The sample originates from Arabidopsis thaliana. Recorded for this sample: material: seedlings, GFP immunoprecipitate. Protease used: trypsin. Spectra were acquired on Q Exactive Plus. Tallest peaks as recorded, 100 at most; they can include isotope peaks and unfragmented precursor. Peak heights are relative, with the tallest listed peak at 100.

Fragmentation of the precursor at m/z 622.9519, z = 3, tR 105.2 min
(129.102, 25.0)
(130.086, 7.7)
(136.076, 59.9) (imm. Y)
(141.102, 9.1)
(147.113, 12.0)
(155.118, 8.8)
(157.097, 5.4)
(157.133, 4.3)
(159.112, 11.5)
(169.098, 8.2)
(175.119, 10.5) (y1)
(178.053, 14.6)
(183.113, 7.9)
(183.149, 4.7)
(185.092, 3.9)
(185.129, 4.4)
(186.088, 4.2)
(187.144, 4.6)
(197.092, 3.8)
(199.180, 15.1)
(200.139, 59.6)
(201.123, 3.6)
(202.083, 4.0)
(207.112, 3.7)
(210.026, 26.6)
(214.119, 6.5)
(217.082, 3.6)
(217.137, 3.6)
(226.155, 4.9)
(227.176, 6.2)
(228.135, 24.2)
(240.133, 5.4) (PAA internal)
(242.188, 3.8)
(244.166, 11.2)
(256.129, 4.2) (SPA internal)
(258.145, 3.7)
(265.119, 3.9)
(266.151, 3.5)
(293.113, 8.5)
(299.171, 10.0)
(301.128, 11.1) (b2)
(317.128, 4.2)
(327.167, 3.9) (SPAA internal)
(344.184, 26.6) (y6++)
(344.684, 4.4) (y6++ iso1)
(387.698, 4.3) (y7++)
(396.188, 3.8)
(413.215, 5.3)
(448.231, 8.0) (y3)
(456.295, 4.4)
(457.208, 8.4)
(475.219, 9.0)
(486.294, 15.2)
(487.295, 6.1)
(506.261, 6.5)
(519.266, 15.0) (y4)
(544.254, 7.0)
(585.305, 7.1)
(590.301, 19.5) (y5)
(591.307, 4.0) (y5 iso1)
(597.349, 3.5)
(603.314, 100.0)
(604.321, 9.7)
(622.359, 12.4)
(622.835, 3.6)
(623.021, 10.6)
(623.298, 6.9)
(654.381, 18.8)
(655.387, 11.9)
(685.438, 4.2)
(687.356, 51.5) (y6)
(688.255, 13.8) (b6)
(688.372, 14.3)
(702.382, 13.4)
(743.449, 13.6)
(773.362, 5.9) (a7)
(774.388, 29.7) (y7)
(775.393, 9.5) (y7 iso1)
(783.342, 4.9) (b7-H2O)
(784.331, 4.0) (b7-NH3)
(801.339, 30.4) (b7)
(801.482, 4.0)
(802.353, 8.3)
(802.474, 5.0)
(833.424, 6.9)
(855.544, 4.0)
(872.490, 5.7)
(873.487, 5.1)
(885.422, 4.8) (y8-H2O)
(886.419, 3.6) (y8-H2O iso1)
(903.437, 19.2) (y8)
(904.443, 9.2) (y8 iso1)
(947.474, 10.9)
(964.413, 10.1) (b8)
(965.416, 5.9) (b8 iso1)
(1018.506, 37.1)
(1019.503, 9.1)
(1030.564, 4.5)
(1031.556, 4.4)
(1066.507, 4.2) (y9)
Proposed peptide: YHSNADLYESPAASWR
Chance of being right: 99%
Alternative assignments: none
Formula: C83H115N23O27 | Precursor error: +0.3 ppm | Intensity explained: 34% | Bond coverage: 10 of 15 | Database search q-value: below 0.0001 | Precursor neutral mass: 1865.834 Da | Order not shown by the fragments: Y1-H2, S3-D6, S14-W15